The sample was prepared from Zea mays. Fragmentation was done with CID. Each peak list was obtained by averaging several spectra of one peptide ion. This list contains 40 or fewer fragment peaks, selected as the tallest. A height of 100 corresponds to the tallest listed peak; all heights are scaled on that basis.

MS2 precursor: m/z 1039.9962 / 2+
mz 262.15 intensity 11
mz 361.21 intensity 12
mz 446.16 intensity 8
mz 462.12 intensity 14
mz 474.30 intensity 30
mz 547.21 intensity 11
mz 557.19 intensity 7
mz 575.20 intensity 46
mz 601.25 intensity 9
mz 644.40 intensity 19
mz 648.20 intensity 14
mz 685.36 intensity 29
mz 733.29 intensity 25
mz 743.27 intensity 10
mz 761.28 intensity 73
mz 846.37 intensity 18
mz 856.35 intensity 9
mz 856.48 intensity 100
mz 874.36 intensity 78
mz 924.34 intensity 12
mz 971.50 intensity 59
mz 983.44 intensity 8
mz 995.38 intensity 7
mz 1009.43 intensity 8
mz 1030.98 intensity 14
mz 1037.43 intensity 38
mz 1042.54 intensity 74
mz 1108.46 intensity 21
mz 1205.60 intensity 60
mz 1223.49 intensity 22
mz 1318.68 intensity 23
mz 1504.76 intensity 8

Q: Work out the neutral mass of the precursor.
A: Neutral mass = 2 × (m/z − 1.00728) = 2077.978 Da.

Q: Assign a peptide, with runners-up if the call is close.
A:
1) IC[Carbamidomethyl]DGEWLYADPDGILVSR (0.99)

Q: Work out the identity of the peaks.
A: y2+ 262.15 | y3+ 361.21 | b4+ 446.16 | internal C[Carbamidomethyl]DGE 462.12 | y4+ 474.30 | a5+ 547.21 | b5-H2O+ 557.19 | b5+ 575.20 | y6+ 644.40 | a6+ 733.29 | b6-H2O+ 743.27 | b6+ 761.28 | a7+ 846.37 | b7-H2O+ 856.35 | y8+ 856.48 | b7+ 874.36 | y9+ 971.50 | y17++ 983.44 | a8+ 1009.43 | precursor-H2O++ 1030.98 | b8+ 1037.43 | y10+ 1042.54 | b9+ 1108.46 | y11+ 1205.60 | b10+ 1223.49 | y12+ 1318.68 | y13+ 1504.76

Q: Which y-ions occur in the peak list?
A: y2, y3, y4, y6, y8, y9, y10, y11, y12, y13 and y17.

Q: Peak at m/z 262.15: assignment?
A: The peak at m/z 262.15 is y2+: the last 2 residues (SR), charge 1+.

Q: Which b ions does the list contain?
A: b4, b5, b6, b7, b8, b9 and b10.

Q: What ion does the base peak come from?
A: m/z 856.48, ion y8+, the last 8 residues (PDGILVSR), charge 1+.